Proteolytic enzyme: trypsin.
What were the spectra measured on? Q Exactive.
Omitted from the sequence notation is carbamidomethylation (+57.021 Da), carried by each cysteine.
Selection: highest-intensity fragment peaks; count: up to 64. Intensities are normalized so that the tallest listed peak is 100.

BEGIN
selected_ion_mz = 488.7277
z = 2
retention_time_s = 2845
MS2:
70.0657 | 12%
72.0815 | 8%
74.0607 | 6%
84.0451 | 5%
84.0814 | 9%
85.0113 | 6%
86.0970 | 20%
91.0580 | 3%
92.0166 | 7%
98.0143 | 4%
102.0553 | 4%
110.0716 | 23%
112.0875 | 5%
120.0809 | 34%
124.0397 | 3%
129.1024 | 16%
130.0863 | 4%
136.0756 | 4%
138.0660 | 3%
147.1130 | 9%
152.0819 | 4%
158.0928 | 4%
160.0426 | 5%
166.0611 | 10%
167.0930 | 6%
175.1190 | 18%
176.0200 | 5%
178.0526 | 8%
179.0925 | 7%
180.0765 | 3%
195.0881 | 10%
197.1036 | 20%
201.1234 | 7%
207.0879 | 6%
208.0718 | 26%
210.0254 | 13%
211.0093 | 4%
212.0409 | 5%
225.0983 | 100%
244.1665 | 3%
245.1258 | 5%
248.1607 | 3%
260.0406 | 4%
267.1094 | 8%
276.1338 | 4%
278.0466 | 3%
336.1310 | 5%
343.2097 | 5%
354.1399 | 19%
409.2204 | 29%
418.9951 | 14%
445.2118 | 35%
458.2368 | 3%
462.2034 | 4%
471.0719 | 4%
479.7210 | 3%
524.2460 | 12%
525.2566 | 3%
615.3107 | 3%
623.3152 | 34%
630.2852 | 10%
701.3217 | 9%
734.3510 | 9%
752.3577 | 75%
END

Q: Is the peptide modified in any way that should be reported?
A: No, none.

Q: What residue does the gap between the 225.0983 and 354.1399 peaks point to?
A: The interval measures 129.0416 and matches glutamate (E), residue mass 129.0426.

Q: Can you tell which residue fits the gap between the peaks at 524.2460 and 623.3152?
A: Gap: 99.0692 | Match: valine (V) | Residue mass: 99.0684

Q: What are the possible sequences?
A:
#1 SHEVDFSR (prob. 99%)

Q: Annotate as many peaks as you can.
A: 175.1190 [y1]; 409.2204 [y3]; 524.2460 [y4]; 623.3152 [y5]; 752.3577 [y6]; 445.2118 [y7^2]; 225.0983 [b2]; 354.1399 [b3]; 158.0928 [y1-NH3]; 245.1258 [y2-NH3]; 734.3510 [y6-H2O]; 207.0879 [b2-H2O]; 336.1310 [b3-H2O]; 197.1036 [a2]; 479.7210 [precursor-H2O^2]; 267.1094 [int. HE]; 72.0815 [Imm-V]; 84.0451 [Imm-E-H2O]; 102.0553 [Imm-E]; 110.0716 [Imm-H]; 112.0875 [Imm-R-NH3]; 120.0809 [Imm-F]

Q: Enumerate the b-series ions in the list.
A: b2 and b3.

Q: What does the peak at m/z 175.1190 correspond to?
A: The ion at m/z 175.1190 is y1, corresponding to the last residue (R), charge 1+.

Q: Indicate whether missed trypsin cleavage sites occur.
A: No missed cleavages.